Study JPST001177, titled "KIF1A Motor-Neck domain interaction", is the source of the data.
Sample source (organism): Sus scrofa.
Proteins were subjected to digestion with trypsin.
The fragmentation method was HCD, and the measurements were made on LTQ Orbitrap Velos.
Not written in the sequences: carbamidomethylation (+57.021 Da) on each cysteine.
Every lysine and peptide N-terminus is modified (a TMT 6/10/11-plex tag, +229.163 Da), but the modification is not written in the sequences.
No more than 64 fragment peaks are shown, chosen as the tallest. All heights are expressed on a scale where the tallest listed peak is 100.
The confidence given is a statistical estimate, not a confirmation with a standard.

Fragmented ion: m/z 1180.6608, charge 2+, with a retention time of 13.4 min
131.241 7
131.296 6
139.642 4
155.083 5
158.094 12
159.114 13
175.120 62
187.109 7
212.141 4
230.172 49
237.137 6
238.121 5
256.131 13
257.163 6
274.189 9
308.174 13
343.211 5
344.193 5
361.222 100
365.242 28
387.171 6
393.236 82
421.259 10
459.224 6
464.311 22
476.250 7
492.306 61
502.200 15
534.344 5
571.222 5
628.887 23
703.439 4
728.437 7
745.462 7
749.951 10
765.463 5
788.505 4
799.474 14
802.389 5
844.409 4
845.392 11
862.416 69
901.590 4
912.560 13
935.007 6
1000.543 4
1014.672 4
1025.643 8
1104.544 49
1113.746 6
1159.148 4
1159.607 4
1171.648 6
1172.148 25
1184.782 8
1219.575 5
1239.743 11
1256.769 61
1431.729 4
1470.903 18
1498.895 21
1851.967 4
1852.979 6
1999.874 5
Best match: YVPRAILVDLEPGTMDSVR
Posterior probability: 99%
PTMs: only the fixed ones; Calculated monoisotopic mass: 2359.2773 Da; Bond coverage: 11 of 18; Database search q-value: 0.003; Neutral mass: 2359.307 Da
Fragment matches: y3 (361.22), b1 (393.24), y8 (862.42), y1 (175.12), b2 (492.31), b9 (1256.77), intact tag (230.17), y10 (1104.54), a1 (365.24), parent-NH3²⁺ (1172.15), b9²⁺ (628.89), a2 (464.31), b11 (1498.90), a11 (1470.90), internal-PGTMD (502.20), b5-NH3 (799.47), internal-PGT (256.13), b6-NH3 (912.56), internal-SV-CO (159.11), y1-NH3 (158.09), y8-NH3 (845.39), b9-NH3 (1239.74), b11²⁺ (749.95), y2 (274.19), b7-NH3 (1025.64), y4 (476.25), b4-NH3 (728.44), b4 (745.46), internal-SV (187.11), y2-NH3 (257.16), parent-H2O²⁺ (1171.65), y17²⁺ (935.01), y4-NH3 (459.22), y17-NH3 M+1 (1852.98), internal-PGTM (387.17), internal-PG (155.08), internal-PGT-H2O (238.12), y3-NH3 (344.19), y11 (1219.58), y3-H2O (343.21), y17-NH3 (1851.97), y8-H2O (844.41), y13 (1431.73), b16²⁺ (1000.54)